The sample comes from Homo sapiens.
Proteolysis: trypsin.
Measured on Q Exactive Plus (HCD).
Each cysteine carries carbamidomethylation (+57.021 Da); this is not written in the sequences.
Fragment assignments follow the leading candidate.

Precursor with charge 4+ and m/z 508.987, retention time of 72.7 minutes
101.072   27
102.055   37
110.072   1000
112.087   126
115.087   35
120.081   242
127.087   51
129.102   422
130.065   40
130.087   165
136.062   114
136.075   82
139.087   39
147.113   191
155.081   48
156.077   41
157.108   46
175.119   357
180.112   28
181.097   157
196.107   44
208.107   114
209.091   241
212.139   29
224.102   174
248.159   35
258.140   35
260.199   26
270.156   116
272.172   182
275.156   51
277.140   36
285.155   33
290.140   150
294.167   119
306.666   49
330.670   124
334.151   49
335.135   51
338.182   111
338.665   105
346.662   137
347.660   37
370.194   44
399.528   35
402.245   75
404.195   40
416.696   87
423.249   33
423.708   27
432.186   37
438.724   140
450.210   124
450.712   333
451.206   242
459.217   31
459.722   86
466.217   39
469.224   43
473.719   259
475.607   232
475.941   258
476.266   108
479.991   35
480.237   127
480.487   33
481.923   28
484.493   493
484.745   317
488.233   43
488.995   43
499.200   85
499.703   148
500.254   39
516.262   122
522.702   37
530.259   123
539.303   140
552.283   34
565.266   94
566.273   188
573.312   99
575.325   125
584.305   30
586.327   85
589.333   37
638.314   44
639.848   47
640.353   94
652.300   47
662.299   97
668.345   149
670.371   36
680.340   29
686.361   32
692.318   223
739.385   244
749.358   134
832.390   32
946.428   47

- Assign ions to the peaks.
  101.072,imm(Q)
102.055,imm(E)
110.072,imm(H)
112.087,imm(R-17)
157.108,y1-18
175.119,y1
270.156,y4(2+)
277.140,b2-17
294.167,b2
330.670,b5-98(2+)
370.194,y6(2+)
402.245,y3
416.696,b7-98(2+)
432.186,b10(3+)
438.724,y7(2+)
473.719,b8-98(2+)
484.493,p-98(4+)
484.745,p-98(4+) iso1
522.702,b8(2+)
530.259,b9-98(2+)
539.303,y4
552.283,y9(2+)
638.314,y11(2+)
668.345,y5
739.385,y6
832.390,b7-98
946.428,b8-98

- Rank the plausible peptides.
  HRWPT[Phospho]GDNIHAEHQVR, 0.99

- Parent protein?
  Pumilio homolog 1 (PUM1, Q14671), residues 108 to 123.